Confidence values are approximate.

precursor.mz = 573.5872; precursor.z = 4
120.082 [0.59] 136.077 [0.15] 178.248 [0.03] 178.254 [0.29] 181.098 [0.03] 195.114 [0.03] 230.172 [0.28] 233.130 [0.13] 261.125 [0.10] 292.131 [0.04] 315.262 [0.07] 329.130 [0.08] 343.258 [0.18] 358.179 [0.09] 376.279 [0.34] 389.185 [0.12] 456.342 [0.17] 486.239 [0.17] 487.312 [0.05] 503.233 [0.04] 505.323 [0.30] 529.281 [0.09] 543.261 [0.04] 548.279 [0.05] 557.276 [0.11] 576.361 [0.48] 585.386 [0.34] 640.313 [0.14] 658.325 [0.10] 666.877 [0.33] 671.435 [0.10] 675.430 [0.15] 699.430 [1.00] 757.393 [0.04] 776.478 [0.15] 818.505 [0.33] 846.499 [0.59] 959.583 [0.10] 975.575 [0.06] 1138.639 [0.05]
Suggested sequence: (+229.16)-ILENFIPPYQATVAEK(+229.16)
Certainty: 0.99
Molecular formula: C102[13C]8H173N21[15N]2O29; Theoretical neutral mass: 2290.2979 Da; Error: +9.5 ppm; Matched intensity: 89%; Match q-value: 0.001; Protein: Glutamyl-tRNA(Gln) amidotransferase subunit A (gatA, B8FP46); Measured neutral mass: 2290.320 Da
Ions assigned: 120.082 is imm. F; 136.077 is imm. Y; 195.114 is internal-PP; 230.172 is tag ion; 233.130 is internal-PY-CO; 261.125 is internal-PY; 292.131 is internal-YQ; 315.262 is a1+; 343.258 is b1+; 358.179 is internal-PPY; 376.279 is y1+; 389.185 is internal-PYQ; 456.342 is b2+; 486.239 is internal-PPYQ; 487.312 is y2-H2O+; 505.323 is y2+; 557.276 is internal-PPYQA; 576.361 is y3+; 585.386 is b3+; 658.325 is internal-PPYQAT; 666.877 is y10++; 671.435 is a4+; 675.430 is y4+; 699.430 is b4+; 776.478 is y5+; 818.505 is a5+; 846.499 is b5+; 959.583 is b6+; 975.575 is y7+; 1138.639 is y8+

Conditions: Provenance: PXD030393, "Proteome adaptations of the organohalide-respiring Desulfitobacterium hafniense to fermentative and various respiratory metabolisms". The sample originates from Desulfitobacterium hafniense DCB-2. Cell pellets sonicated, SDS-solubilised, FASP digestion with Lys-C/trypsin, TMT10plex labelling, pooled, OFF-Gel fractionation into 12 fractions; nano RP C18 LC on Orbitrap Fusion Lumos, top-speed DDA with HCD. Sample details: strain: DCB-2; material: cells; extract: OFF-Gel peptide fraction; fraction: 02. Peptides were generated by digestion with trypsin. Instrument used: Orbitrap Fusion Lumos. Fragmentation used: HCD.